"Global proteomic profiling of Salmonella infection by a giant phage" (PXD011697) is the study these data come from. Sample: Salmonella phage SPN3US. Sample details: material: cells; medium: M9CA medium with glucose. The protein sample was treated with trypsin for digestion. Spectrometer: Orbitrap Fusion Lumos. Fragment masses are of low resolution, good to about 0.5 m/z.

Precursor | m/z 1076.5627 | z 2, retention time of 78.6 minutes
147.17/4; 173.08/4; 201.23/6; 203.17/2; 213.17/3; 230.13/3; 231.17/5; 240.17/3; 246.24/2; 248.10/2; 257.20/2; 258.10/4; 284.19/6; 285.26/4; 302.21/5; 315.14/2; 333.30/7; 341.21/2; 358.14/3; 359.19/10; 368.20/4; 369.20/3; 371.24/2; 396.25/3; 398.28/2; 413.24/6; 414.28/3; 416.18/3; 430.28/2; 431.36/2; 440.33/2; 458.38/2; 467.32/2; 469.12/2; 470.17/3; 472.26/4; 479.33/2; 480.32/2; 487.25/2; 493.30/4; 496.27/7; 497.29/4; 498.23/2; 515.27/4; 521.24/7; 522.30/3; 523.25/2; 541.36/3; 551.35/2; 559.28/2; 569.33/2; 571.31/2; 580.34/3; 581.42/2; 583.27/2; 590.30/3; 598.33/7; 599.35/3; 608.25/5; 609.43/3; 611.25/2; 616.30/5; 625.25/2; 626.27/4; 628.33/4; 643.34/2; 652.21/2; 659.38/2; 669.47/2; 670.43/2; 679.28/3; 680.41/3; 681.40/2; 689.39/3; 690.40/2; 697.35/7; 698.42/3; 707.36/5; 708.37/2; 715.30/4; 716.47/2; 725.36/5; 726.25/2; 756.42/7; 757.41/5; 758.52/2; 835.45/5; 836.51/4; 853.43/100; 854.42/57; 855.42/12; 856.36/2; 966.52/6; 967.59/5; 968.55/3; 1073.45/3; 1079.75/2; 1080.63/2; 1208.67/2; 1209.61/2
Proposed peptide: SLTEQGVTQEIIPPYYSVK [very high, 99%]
Theoretical neutral mass: 2151.1100 Da | Precursor mass error: +0.4 ppm | Precursor neutral mass: 2151.111 Da | Stretches of unproven order: S1-L2, T8-E10
Peak labels:
147.17: y1+
173.08: a2+
201.23: b2+
246.24: y2+
284.19: b3-H2O+
302.21: b3+
333.30: y3+
413.24: b4-H2O+
431.36: b4+
496.27: y4+
541.36: b5-H2O+
559.28: b5+
598.33: b6-H2O+
616.30: b6+
659.38: y5+
697.35: b7-H2O+
715.30: b7+
716.47: b7+ M+1
756.42: y6+
835.45: y7-H2O+
853.43: y7+
854.42: y7+ M+1
966.52: y8+
967.59: y8+ M+1
1073.45: b10+